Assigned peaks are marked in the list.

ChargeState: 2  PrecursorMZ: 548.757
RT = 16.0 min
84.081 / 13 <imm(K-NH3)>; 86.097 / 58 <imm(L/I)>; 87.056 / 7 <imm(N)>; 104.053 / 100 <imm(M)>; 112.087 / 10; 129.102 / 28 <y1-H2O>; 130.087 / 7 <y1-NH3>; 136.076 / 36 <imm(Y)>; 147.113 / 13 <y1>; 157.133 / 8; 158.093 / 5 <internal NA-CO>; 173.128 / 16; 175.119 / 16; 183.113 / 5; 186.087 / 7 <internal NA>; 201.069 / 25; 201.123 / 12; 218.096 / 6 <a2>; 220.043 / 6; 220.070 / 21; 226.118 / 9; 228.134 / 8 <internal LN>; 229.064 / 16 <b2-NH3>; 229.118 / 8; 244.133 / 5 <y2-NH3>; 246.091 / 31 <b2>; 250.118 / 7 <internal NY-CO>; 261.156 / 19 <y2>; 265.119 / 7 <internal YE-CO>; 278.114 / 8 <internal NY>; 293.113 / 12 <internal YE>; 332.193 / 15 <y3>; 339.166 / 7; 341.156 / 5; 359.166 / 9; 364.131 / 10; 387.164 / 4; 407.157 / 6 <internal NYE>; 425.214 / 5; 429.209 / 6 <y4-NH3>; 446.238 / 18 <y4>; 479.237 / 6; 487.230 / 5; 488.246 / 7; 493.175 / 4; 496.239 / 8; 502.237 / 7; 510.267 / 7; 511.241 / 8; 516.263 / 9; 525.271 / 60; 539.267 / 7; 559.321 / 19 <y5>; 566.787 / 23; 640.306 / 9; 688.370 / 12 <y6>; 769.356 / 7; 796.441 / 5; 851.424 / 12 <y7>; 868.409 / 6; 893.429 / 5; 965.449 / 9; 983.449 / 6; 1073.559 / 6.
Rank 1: MNYELNANK
Probability correct: 99%
Protein match: Uncharacterized membrane protein YGR026W (YGR026W, P53217)
Protein positions: 161-169
Organism: Saccharomyces cerevisiae
Order taken from the database: M1-N2

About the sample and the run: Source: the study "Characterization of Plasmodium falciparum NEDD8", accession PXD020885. Sample origin: Saccharomyces cerevisiae. Recorded for this sample: strain: BY4741; material: anti-HA immunoprecipitate of cell lysate; genotype: wild type; treatment: anti-HA immunoprecipitation; medium: YPD; extract: in-gel tryptic digest. The digesting enzyme was trypsin. The peptide ions were fragmented by HCD; the mass spectrometer was Q Exactive HF.